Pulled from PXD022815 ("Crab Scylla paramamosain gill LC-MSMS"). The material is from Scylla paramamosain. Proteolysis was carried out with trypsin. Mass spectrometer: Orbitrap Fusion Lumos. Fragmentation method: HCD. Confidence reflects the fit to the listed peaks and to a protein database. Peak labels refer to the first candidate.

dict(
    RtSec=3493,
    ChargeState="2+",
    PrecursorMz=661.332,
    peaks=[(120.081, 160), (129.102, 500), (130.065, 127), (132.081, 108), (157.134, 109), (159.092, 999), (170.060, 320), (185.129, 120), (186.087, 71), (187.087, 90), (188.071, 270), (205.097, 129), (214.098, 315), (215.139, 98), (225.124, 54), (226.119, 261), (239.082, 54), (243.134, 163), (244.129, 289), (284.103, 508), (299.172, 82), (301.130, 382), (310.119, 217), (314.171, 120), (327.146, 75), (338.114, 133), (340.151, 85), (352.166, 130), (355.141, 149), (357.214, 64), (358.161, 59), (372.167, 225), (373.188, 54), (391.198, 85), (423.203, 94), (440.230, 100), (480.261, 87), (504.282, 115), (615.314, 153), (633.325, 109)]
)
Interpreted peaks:
* 159.092 = immonium W
* 284.103 = b2-NH3
* 301.130 = b2
* 372.167 = b3
* 120.081 = immonium F
* 355.141 = b3-NH3
* 352.166 = y2
* 205.097 = y1
* 314.171 = int(AIE)
* 504.282 = int(LDKF)
* 187.087 = y1-H2O
* 480.261 = y3
* 340.151 = int(ELD-H2O)
* 391.198 = int(DKF)
* 299.172 = int(NAI)
* 357.214 = int(LDK)
* 358.161 = int(ELD)
Candidate: WNAIELDKFW, 0.99
PTMs: none | Chemical formula: C65H88N14O16 | Backbone bonds with an ion: 5 of 9 | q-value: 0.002 | Order not fixed by the main ion series: W1-N2, I4-D7